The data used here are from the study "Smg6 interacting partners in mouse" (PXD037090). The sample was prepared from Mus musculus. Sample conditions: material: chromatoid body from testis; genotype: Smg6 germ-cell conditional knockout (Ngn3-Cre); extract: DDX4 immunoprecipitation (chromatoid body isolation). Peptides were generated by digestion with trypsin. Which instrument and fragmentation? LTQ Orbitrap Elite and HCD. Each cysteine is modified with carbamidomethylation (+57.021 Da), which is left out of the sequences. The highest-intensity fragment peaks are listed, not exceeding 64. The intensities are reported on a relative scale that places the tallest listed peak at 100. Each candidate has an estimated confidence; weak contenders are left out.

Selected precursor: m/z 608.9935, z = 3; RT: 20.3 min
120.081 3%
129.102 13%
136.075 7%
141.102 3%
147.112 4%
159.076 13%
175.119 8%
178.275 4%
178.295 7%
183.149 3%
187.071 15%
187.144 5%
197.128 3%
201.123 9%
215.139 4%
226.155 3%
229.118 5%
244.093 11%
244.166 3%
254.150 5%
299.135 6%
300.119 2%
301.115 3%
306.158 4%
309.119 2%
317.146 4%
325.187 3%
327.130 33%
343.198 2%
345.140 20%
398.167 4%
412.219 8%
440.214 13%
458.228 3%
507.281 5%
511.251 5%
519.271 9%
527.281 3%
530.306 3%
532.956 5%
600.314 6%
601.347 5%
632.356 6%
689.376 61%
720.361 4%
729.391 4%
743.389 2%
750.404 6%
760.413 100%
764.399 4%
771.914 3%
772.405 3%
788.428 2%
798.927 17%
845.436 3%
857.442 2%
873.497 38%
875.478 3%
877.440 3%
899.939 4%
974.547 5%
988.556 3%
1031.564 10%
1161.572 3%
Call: VEPPLKSVMDQANLQR
Reliability: good, 90%
PTMs: none
Mass error: +1.3 ppm
Share of listed intensity explained: 11%
Bonds covered: 7 of 15
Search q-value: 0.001
Ion assignments: 798.927 is y14++, 201.123 is a2, 175.119 is y1, 750.404 is y13++, 601.347 is y5, 229.118 is b2, 532.956 is y14+++, 729.391 is y6, 1161.572 is y10, 530.306 is y4